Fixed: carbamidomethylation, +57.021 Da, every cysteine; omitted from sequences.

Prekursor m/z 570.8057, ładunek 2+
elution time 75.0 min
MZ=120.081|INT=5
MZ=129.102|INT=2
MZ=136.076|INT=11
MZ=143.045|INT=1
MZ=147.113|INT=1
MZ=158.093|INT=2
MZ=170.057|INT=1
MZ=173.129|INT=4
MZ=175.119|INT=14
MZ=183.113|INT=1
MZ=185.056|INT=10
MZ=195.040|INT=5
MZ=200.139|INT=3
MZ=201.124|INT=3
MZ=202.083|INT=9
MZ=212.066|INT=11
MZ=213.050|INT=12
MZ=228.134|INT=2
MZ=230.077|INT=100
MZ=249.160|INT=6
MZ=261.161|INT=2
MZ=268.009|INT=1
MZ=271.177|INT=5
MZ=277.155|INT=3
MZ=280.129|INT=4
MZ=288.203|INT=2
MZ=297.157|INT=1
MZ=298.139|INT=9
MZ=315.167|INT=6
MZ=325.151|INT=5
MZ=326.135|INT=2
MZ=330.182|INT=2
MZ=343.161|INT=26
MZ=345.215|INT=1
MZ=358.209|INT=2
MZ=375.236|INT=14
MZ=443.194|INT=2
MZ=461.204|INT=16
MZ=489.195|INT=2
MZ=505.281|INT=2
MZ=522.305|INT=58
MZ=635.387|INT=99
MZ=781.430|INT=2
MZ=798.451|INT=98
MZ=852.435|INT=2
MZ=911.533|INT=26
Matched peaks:
175.119 y1 +R
288.203 y2 +L
375.236 y3 +S
522.305 y4 +F
635.387 y5 +I
798.451 y6 +Y
911.533 y7 +L
230.077 b2 +DN
343.161 b3 +L
158.093 y1-NH3
271.177 y2-NH3
358.209 y3-NH3
505.281 y4-NH3
781.430 y6-NH3
212.066 b2-H2O
213.050 b2-NH3
325.151 b3-H2O
326.135 b3-NH3
489.195 b4-NH3
202.083 a2
315.167 a3
173.129 int. SL-CO
183.113 int. SL-H2O
200.139 int. NL-CO
201.124 int. SL
228.134 int. NL
249.160 int. LY-CO
261.161 int. IF
277.155 int. LY
120.081 imm. F
136.076 imm. Y
Sequence: DNLYIFSLR (99%)
Mods: none | Chemical formula: C53H81N13O15 | Calculated mass: 1139.5975 Da | Explained intensity: 90% | Bond coverage: 7 of 8 | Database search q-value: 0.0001 | Protein match: Voltage-dependent anion-selective channel protein, putative (PF3D7_1432100, Q8ILE3) | Residues the ladder does not order: D1-N2

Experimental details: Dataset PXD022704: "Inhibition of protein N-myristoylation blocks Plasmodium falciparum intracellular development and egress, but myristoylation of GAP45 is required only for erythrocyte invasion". Organism(s): Plasmodium falciparum 3D7. Experimental condition: strain: 3D7; material: schizont-stage parasites (saponin-lysed infected erythrocytes); treatment: vehicle (DMSO); time: 11 hours labelling, 34 to 45 hours post-invasion; medium: RPMI 1640 with Albumax II; extract: YnMyr-labelled proteins, neutravidin enriched. Proteolytic enzyme: trypsin. The mass spectrometer was Q Exactive.